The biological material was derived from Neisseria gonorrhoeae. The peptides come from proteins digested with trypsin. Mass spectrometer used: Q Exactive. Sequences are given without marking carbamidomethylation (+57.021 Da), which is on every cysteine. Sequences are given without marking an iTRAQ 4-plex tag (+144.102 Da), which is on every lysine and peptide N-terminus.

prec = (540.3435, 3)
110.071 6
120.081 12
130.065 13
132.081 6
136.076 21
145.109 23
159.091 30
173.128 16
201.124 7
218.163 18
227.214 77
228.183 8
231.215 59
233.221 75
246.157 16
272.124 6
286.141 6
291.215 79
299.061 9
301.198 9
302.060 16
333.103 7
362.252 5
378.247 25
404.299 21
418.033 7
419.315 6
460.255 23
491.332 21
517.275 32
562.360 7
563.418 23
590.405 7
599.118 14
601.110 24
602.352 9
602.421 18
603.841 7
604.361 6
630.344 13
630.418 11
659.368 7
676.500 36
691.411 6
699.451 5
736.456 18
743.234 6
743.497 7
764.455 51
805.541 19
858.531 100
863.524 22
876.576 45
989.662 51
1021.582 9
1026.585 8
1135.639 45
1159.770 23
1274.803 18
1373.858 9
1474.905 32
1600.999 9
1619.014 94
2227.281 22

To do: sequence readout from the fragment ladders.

The precursor at m/z 540.3435 with charge 3+ has a neutral mass of 1618.009 Da.

y series, C-terminal residue first, counted from water plus a proton (19.018):
y1 291.215: +272.197 = K(+144.10)
y2 563.418: +272.203 = K(+144.10)
y3 676.500: +113.082 = L/I
y4 805.541: +129.041 = E
y5 876.576: +71.035 = A
y6 989.662: +113.086 = L/I
y8 1159.770: +170.108 = maybe A + V, or G + L/I; order not shown
y9 1274.803: +115.033 = D
y10 1373.858: +99.055 = V
MH+ exceeds the last y ion by 245.16, corresponding to T with the terminal +144.10

Here is the b series, read from the N-terminus and starting from a proton (1.007):
b1 246.157: +245.150 = T with the terminal +144.10
b3 460.255: +214.098 = maybe D + V; order not shown
b4 517.275: +57.020 = G

Given the precursor mass, the b ion at 517.275 and the y ion at 989.662 break bonds that are 113.09 apart: L/I

TVDGILAELKK is the matched peptide, and its calculated mass is 1618.003 Da. Note that the steps do not separate L from I.

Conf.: 0.99
Ions assigned: whole tag (145.109); a1 (218.163); b1 (246.157); internal VDG (272.124); internal DGI (286.141); y1 (291.215); b3 (460.255); b4 (517.275); y2 (563.418); y3 (676.500); y4 (805.541); y5 (876.576); y6 (989.662); y8 (1159.770); y9 (1274.803); y10 (1373.858); precursor (1619.014)